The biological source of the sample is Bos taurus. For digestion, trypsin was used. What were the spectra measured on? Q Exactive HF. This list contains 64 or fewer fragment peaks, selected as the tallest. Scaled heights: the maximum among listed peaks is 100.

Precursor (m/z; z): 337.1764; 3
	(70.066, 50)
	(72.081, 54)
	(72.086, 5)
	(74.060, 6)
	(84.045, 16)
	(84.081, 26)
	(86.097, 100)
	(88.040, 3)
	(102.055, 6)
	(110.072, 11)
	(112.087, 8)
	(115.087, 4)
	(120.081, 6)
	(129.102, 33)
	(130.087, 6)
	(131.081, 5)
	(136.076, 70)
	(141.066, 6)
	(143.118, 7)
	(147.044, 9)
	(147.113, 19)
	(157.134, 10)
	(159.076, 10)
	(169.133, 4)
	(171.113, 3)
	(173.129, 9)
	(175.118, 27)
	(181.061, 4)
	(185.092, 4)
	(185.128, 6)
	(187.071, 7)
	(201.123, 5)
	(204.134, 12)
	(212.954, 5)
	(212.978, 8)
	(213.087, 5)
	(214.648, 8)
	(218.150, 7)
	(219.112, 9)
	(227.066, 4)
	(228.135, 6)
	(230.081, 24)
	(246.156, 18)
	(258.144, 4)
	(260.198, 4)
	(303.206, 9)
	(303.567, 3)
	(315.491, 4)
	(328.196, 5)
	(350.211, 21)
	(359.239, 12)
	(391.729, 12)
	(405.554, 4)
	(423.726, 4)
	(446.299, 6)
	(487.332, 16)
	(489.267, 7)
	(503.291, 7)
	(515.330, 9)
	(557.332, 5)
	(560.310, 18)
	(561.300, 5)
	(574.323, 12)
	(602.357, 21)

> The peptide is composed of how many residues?
Length: 8 residues.

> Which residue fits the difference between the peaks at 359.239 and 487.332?
The residue mass of lysine (K) is 128.095, which matches the gap of 128.093.

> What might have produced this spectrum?
YM(ox)PDKLAR [very high]

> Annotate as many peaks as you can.
175.118	y1
246.156	y2
359.239	y3
487.332	y4
602.357	y5
350.211	y6(2+)
423.726	y7(2+)
391.729	y7-64(2+)
157.134	internal LA-28
185.092	internal PD-28
185.128	internal LA
213.087	internal PD
70.066	imm(P)
84.081	imm(K-17)
86.097	imm(L/I)
88.040	imm(D)
112.087	imm(R-17)
136.076	imm(Y)

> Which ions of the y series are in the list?
y1, y2, y3, y4, y5, y6 and y7.